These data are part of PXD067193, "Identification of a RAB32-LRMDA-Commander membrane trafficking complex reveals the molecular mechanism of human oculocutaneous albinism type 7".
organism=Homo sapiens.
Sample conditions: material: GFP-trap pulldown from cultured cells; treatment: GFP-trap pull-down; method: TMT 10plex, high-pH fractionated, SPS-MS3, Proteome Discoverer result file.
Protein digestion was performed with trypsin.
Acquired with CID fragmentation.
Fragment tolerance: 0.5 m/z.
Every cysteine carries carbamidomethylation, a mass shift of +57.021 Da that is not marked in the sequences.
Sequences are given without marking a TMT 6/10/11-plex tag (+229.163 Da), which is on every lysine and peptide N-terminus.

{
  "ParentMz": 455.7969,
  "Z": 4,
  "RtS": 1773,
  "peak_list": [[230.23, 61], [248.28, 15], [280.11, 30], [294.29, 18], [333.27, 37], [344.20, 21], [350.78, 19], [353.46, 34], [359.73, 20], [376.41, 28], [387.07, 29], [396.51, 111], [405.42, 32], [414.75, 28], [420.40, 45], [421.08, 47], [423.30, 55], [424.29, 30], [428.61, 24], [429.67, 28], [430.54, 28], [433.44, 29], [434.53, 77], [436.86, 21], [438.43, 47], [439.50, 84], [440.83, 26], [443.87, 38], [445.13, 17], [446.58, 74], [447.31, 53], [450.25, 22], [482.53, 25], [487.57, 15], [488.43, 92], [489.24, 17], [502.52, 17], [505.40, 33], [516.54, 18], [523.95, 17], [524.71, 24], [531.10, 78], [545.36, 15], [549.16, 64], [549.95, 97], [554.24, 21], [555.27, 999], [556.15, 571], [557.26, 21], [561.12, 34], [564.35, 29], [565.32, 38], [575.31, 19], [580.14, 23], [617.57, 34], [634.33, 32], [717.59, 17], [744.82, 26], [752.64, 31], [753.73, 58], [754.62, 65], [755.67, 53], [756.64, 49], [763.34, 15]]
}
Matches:
* KIKEEEK, leaning
* KLKEEEK, doubtful
The I/L forms fit the peaks equally well.
Marked peaks (best match):
- y1, 376.41
- b4 3+, 396.51
- b5 3+, 439.50
- y2-NH3, 488.43
- y2-NH3 isotope, 489.24
- y2, 505.40
- y3, 634.33